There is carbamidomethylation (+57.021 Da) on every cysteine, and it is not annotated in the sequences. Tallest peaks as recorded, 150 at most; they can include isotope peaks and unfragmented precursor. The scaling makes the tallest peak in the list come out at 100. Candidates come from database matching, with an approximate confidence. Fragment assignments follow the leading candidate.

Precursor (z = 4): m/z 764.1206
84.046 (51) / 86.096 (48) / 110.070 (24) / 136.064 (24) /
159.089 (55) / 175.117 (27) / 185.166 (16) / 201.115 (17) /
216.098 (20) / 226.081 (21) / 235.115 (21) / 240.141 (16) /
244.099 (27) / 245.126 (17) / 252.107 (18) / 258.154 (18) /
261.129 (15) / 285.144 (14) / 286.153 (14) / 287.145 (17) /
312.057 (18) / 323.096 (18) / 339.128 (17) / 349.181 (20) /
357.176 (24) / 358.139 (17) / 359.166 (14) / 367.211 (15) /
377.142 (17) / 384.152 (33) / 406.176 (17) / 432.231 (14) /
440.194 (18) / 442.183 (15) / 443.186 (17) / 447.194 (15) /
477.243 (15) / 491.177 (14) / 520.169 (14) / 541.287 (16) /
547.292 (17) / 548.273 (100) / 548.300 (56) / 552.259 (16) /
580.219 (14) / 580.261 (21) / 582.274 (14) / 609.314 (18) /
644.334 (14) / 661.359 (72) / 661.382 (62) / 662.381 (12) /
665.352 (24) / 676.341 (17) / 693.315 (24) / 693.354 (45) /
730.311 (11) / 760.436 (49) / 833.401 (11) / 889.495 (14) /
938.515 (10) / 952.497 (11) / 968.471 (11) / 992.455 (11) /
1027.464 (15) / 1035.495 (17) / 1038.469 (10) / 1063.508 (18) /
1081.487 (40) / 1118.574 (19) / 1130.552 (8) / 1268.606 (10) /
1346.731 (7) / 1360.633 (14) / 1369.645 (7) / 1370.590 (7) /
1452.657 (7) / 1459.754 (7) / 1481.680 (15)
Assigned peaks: y5 = 548.273, y6 = 661.359, imm. W = 159.089, y7 = 760.436, imm. L/I = 86.096, b10 = 1081.487, y1 = 175.117, imm. H = 110.070, b6 = 693.315, y3 = 349.181, y2-NH3 = 245.126, b4 = 443.186, y4 = 477.243, b13 = 1481.680, y6-NH3 = 644.334, y12 = 1360.633, b8-H2O = 833.401
Possible sequences:
#1 AEQNHLASTEWVDIVNENNEVIAQSSR (90%)
Mods: none | Matched intensity: 33% | Backbone bonds with an ion: 11 of 26 | Residues the ladder does not order: A1-N4, H5-L6, A7-E10, W11-D13, I14-V15, N16-E20

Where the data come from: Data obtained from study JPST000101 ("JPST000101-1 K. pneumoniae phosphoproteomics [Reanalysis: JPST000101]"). The material is from Klebsiella pneumoniae. Sample conditions: extract: phosphopeptide enrichment. The protease used was trypsin. Run on TripleTOF 5600.